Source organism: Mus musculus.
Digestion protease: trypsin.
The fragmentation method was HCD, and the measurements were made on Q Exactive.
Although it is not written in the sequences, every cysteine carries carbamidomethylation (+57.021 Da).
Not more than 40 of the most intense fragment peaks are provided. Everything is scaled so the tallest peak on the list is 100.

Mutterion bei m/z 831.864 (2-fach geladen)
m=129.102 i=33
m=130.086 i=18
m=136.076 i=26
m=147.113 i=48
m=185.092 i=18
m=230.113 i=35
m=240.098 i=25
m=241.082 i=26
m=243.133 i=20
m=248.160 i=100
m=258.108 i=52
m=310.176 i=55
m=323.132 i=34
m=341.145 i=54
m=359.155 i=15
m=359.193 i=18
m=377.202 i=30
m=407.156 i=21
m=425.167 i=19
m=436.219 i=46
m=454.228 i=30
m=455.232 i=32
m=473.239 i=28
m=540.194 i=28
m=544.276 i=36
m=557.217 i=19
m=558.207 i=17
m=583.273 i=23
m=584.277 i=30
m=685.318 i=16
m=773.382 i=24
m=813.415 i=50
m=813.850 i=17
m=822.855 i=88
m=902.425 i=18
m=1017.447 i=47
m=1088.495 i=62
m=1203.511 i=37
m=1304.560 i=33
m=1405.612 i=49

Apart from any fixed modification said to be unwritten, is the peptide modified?
No, there is none to report.

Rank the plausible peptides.
QETTDADETQAYYK (99%)

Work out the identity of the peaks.
129.102 y1-H2O | 130.086 y1-NH3 | 136.076 immonium Y | 147.113 y1 | 230.113 a2 | 240.098 b2-H2O | 241.082 b2-NH3 | 258.108 b2 | 310.176 y2 | 341.145 b3-H2O | 359.155 b3 | 455.232 y3-H2O | 473.239 y3 | 544.276 y4 | 557.217 b5-H2O | 558.207 b5-NH3 | 773.382 y6 | 822.855 p-H2O²⁺ | 902.425 y7 | 1017.447 y8 | 1088.495 y9 | 1203.511 y10 | 1304.560 y11 | 1405.612 y12